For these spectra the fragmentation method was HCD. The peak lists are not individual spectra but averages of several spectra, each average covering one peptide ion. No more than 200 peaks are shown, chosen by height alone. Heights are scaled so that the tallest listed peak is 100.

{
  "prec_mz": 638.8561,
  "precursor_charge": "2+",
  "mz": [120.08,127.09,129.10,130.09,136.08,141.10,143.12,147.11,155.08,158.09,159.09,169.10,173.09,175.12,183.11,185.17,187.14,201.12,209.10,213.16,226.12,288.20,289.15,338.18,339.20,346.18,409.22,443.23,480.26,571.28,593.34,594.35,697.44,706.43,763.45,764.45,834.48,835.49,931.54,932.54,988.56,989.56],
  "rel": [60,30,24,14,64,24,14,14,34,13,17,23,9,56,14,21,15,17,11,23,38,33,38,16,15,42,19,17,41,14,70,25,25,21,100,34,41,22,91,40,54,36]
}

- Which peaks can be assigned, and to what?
  175.12  y1
338.18  y2
409.22  y3
480.26  y4
593.34  y5
706.43  y6
763.45  y7
834.48  y8
931.54  y9
988.56  y10
289.15  b2
346.18  b3
443.23  b4
571.28  b6
158.09  y1-NH3
127.09  int GP-CO
141.10  int PA-CO
155.08  int GP
169.10  int PA
226.12  int GPA
339.20  int IGPA
120.08  immonium F
136.08  immonium Y
594.35  y5 M+1
764.45  y7 M+1
835.49  y8 M+1
932.54  y9 M+1
989.56  y10 M+1

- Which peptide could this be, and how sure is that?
  [Formyl]-FIGPAGLLAAYR
Probability correct: 99%

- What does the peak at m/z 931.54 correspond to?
  m/z 931.54 is labelled y9, which refers to the last 9 residues (PAGLLAAYR), charge 1+.

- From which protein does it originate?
  Succinate dehydrogenase iron-sulfur subunit (sdhB, P07014), residues 169 to 180.

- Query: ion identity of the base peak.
  m/z 763.45 is y7: the last 7 residues (GLLAAYR), charge 1+.

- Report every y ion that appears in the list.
  y1, y2, y3, y4, y5, y6, y7, y8, y9 and y10.